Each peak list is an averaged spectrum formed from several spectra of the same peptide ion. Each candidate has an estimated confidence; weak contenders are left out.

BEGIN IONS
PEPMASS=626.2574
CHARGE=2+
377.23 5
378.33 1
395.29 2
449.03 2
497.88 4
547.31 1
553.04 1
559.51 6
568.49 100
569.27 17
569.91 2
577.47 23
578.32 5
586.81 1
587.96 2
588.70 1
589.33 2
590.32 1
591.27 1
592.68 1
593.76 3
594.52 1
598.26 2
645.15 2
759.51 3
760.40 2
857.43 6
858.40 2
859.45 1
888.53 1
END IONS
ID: EQHPDMS[Phospho]VTK [70%] or EQHPDMSVT[Phospho]K [30%]
Positional isomers that this scan does not fully resolve.
Ion assignments (first sequence): 857.43 is y7, 497.88 is y8 2+, 547.31 is y5-H3PO4, 759.51 is y7-H3PO4, 377.23 is b3-H2O, 589.33 is b5-H2O, 577.47 is prec-H3PO4 2+, 858.40 is y7 iso1

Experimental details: Species: Plasmodium falciparum. The peptide ions were fragmented by CID. Fragment masses are of low resolution, good to about 0.5 m/z.